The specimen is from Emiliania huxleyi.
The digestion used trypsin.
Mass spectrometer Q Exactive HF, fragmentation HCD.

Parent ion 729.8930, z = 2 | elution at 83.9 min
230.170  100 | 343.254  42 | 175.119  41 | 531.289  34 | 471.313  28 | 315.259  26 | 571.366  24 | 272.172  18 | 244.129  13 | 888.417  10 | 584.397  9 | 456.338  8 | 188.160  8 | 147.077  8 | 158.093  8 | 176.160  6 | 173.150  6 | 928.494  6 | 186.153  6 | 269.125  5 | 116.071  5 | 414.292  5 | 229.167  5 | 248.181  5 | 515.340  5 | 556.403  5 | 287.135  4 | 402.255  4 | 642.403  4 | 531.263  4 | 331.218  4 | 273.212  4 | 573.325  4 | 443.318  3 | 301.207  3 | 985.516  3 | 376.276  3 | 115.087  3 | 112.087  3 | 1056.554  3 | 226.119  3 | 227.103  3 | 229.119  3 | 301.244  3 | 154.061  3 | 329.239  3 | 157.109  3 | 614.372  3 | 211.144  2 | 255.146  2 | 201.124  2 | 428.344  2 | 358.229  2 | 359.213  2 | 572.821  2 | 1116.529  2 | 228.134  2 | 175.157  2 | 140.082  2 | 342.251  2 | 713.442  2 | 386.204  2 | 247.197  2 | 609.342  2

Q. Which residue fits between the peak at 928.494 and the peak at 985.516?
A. The spacing comes out at 57.022. That corresponds to glycine (G), residue mass 57.021.

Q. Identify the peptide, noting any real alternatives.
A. (+229.16)-LLDANGDGAVER (99%)

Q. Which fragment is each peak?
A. intact tag at 230.170; b1 at 343.254; y1 at 175.119; y5 at 531.289; a1 at 315.259; b3 at 571.366; y9 at 888.417; b2 at 456.338; y1-17 at 158.093; b7 at 928.494; y2-17 at 287.135; b4 at 642.403; b8 at 985.516; imm. R-17 at 112.087; b9 at 1056.554; int. LD at 229.119; y1-18 at 157.109; int. LD-28 at 201.124; a2 at 428.344; y11 at 1116.529; int. GAV at 228.134; y3-17 at 386.204

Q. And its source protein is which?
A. EF-hand domain-containing protein (EMIHUDRAFT_95284, R1G8G9), residues 190 to 201 (not unique: other genes encoding it, 1).

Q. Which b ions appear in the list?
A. b1, b2, b3, b4, b7, b8 and b9.

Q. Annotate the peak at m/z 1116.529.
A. The peak at m/z 1116.529 belongs to y11, i.e. the last 11 residues (LDANGDGAVER), charge 1+.

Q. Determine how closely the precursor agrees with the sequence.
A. The calculated value is m/z 729.8911, and the resulting error is +2.6 ppm.